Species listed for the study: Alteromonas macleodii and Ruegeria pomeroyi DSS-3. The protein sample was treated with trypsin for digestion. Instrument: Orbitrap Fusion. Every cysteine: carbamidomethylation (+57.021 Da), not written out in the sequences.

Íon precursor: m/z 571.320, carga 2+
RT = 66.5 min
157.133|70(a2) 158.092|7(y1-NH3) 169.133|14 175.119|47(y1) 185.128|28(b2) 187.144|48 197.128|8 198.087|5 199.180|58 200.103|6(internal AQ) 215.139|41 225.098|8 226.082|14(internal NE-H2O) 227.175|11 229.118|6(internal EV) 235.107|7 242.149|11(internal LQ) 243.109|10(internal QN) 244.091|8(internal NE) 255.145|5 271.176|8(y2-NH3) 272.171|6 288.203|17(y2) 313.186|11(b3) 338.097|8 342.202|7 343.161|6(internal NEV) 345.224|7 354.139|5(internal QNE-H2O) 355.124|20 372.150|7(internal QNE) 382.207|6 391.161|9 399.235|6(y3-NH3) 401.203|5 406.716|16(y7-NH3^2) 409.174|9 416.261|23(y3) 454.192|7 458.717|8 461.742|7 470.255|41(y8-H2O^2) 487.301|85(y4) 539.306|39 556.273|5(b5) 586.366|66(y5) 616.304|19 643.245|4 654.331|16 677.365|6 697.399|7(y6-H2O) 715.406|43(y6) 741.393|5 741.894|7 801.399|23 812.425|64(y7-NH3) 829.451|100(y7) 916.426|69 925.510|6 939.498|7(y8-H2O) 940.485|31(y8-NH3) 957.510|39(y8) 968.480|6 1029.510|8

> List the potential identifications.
{"ALQNEVAQLR": "99%"}
Probably mixed in: LIDFDGHAVR/2 at m/z 571.80, with 227.175 b2 | 342.202 b3 | 345.224 y3 | 539.306 y5 | 654.331 y6 | 801.399 y7 | 916.426 y8 | 968.480 b9 | 1029.510 y9